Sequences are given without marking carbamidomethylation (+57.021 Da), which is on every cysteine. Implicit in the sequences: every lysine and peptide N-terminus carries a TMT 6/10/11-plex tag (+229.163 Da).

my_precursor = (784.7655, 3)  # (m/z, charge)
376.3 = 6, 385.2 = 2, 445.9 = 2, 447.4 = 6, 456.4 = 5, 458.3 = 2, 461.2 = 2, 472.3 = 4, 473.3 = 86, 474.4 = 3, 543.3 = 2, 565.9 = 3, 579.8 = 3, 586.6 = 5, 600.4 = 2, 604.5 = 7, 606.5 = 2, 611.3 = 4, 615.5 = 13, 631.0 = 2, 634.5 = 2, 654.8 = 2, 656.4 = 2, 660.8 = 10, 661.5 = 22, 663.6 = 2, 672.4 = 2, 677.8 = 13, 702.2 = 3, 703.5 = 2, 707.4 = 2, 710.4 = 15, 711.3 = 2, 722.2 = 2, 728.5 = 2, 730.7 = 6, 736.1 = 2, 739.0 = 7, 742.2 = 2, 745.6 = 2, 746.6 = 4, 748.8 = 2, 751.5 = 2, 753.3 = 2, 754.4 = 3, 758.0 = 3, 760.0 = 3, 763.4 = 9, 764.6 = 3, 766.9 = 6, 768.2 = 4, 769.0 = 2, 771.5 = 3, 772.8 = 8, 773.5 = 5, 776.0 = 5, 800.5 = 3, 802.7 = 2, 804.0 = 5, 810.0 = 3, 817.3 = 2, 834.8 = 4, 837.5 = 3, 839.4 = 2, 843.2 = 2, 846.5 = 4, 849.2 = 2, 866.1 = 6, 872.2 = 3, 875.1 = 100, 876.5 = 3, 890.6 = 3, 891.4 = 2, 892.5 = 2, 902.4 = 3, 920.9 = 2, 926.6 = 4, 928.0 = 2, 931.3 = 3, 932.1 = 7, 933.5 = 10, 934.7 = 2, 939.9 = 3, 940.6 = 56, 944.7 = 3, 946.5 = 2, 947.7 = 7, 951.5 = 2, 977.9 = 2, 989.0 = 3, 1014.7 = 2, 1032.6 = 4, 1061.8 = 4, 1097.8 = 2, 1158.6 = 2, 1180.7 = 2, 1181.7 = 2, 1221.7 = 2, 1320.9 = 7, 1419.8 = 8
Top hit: LISGYALNCVVGSQGMPK
Estimated confidence: 0.99
Alternative assignments: nothing close
Calculated monoisotopic mass: 2351.2747 Da
Matched intensity: 63%
Cleavages seen: 13 of 17
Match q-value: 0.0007
Source protein: T-complex protein 1 subunit alpha (TCP1, P17987)
Location: 210-227
Species: Homo sapiens
Termini: one end was not made by the enzyme
Residues the ladder does not order: L1-I2, S3-Y5, S13-Q14
Peak labels: 376.3: y1 | 473.3: y2 | 604.5: y3 | 661.5: y4 | 876.5: y6 | 933.5: y7 | 1032.6: y8 | 760.0: y12 2+ | 456.4: b2 | 763.4: b5 | 947.7: b7 | 1061.8: b8 | 1221.7: b9 | 611.3: b9 2+ | 1320.9: b10 | 660.8: b10 2+ | 1419.8: b11 | 710.4: b11 2+ | 739.0: b12 2+ | 846.5: b14 2+ | 875.1: b15 2+ | 940.6: b16 2+ | 474.4: y2 isotope | 764.6: b5 isotope | 934.7: y7 isotope

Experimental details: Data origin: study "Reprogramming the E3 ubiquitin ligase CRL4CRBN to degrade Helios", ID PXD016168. In terms of species, the sample is from Homo sapiens. The sample: run type: fraction series; strain: Jurkat; material: cells; health: T-cell acute lymphoblastic leukemia cell line; time: 4 hours; tmt channels: vehicle (DMSO) x3, ALV1 1 µM, ALV2 1 µM; fraction: 14. Digested with trypsin. Run on Orbitrap Fusion Lumos, fragmented with CID. The fragment scans are low resolution (about ±0.5 m/z).